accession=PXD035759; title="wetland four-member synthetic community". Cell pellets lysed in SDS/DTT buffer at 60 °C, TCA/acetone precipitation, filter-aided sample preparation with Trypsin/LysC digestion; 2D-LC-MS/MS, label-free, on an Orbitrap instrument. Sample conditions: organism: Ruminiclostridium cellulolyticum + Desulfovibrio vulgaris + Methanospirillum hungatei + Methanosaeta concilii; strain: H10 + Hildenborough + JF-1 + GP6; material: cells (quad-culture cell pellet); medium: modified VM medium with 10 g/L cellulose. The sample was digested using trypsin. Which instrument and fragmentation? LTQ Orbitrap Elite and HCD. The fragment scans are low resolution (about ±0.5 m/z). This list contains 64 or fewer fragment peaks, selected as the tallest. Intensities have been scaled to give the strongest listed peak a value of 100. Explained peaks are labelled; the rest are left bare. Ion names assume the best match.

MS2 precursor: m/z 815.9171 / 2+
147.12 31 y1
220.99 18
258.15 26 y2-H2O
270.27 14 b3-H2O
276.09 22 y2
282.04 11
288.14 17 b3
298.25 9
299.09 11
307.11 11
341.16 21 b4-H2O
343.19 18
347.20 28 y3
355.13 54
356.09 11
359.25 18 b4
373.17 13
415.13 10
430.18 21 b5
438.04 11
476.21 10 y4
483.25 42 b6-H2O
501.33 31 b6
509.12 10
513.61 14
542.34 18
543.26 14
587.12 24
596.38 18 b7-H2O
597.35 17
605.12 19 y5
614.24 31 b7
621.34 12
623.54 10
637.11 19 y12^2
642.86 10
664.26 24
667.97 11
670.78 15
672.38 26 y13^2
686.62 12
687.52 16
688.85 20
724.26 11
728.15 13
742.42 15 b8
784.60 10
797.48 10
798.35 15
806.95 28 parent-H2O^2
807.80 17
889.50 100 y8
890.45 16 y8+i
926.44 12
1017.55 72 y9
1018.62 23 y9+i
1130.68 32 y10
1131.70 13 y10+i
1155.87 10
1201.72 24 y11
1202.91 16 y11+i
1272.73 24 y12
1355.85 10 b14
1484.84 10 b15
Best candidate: GTEAAAIKGQVEEAEK (prob. 99%)
Modified residues: none
Elemental formula: C68H115N19O27
Calculated monoisotopic mass: 1629.8210 Da
Error: -0.8 ppm
Matched intensity: 61%
Cleavages seen: 11 of 15
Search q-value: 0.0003
Protein match: Radical SAM domain protein (Ccel_1045, B8I9E7)
Location: 322-337
Taxon: Ruminiclostridium cellulolyticum
Observed mass: 1629.820 Da